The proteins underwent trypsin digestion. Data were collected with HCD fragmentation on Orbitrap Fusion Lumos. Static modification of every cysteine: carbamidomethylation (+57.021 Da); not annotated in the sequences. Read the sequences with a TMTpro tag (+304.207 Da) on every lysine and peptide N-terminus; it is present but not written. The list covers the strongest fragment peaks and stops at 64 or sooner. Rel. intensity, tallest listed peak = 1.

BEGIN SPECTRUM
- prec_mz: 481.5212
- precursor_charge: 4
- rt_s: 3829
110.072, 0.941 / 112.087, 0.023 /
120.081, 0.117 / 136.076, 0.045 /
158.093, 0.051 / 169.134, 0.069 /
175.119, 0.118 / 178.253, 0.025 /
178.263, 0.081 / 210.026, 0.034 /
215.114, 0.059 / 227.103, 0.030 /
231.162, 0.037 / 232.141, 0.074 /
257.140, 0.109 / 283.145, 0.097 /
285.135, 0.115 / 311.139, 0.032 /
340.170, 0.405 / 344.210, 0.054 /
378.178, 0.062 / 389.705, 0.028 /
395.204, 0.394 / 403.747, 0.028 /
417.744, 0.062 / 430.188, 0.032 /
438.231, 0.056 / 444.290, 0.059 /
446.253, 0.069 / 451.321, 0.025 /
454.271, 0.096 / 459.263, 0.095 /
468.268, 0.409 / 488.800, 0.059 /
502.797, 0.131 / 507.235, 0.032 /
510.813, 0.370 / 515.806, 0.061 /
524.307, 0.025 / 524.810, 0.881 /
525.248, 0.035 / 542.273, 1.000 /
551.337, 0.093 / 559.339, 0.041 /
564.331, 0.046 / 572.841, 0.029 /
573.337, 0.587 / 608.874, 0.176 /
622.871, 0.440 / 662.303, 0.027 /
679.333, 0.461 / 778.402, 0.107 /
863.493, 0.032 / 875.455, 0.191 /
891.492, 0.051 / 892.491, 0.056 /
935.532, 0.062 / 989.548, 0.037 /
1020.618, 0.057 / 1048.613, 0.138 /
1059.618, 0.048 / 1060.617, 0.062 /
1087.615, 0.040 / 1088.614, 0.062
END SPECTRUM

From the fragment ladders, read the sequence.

Taking the precursor at m/z 481.5212 with its charge of 4+, we get a neutral mass of 1922.056 Da.

y ladder, read from the C-terminal end, beginning with water plus a proton (19.018):
y1 175.119: +156.101 = R
y2 232.141: +57.022 = G
y3 395.204: +163.063 = Y
y4 542.273: +147.069 = F
y5 679.333: +137.060 = H
y6 778.402: +99.069 = V
y7 875.455: +97.053 = P
Remainder from the last y ion to MH+: 1047.61 = a stretch of undetermined residues

b series, N-terminal residue first, counted from a proton (1.007):
b ion 935.532: +934.525 = a stretch of undetermined residues
b ion 1048.613: +113.081 = L/I

These steps get as far as <gap 934.525>LPVHFYGR, leaving the gaps open. Mass does not tell L from I, so L stands for either.

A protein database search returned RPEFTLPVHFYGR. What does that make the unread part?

(+304.21)-RPEFT weighs 934.520, for the gap of 934.525.
Total: 1922.049 Da calculated, 1922.056 Da from the precursor.

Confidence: near certain, 99%
Fragment ions:
| m/z | ion |
|---|---|
| 542.273 | y4 |
| 110.072 | H immonium |
| 524.810 | b6 2+ |
| 573.337 | b7 2+ |
| 679.333 | y5 |
| 622.871 | b8 2+ |
| 468.268 | b5 2+ |
| 340.170 | y5 2+ |
| 395.204 | y3 |
| 875.455 | y7 |
| 1048.613 | b6 |
| 175.119 | y1 |
| 120.081 | F immonium |
| 285.135 | internal HF |
| 257.140 | internal HF-CO |
| 778.402 | y6 |
| 283.145 | internal FY-CO |
| 459.263 | b5-H2O 2+ |
| 232.141 | y2 |
| 378.178 | y3-NH3 |
| 935.532 | b5 |
| 417.744 | b4 2+ |
| 515.806 | b6-H2O 2+ |
| 215.114 | y2-NH3 |
| 1020.618 | a6 |
| 438.231 | y7 2+ |
| 344.210 | b3 2+ |
| 158.093 | y1-NH3 |
| 564.331 | b7-H2O 2+ |
| 136.076 | Y immonium |
| 231.162 | b1 2+ |
| 525.248 | y4-NH3 |
| 311.139 | internal FY |
| 227.103 | internal PE |
| 389.705 | y6 2+ |
| 662.303 | y5-NH3 |
| 112.087 | R-NH3 immonium |